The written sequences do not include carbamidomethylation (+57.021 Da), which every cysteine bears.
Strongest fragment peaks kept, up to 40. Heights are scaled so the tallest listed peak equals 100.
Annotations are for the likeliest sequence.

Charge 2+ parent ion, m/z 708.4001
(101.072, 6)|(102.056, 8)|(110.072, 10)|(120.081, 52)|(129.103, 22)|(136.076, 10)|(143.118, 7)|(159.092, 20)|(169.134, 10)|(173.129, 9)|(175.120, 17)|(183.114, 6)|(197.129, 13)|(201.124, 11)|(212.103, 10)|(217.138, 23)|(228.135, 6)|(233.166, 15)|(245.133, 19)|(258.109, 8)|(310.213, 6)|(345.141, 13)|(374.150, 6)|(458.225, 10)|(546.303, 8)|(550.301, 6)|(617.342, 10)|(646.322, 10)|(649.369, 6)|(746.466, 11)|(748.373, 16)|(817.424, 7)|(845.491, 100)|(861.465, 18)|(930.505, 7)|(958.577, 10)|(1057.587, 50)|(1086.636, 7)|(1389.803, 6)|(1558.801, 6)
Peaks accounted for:
101.07 → Imm-Q
102.06 → Imm-E
120.08 → Imm-F
173.13 → a2
175.12 → y1
183.11 → b2-H2O
201.12 → b2
310.21 → int LPV
345.14 → int SEQ
458.23 → b4
550.30 → y4
649.37 → y5
845.49 → y7
958.58 → y8
1086.64 → y9
Interpretation: LSEQLPVVLFDR - 99%
Modified residues: none
Theoretical neutral mass: 1414.7820 Da
Error: +2.6 ppm
Order taken from the database: L1-S2, P6-V7, L9-D11

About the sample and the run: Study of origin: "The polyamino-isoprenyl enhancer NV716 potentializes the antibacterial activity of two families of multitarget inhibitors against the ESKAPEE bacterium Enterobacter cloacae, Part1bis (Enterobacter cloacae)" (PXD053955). Origin (species): Enterobacter cloacae. Recorded for this sample: strain: ATCC 23355; material: cell lysate; extract: streptavidin enrichment of click-labelled proteins. Digest: trypsin. Measured on Q Exactive Plus. Fragment m/z values are singly charged equivalents where a charge could be assigned, and as recorded otherwise.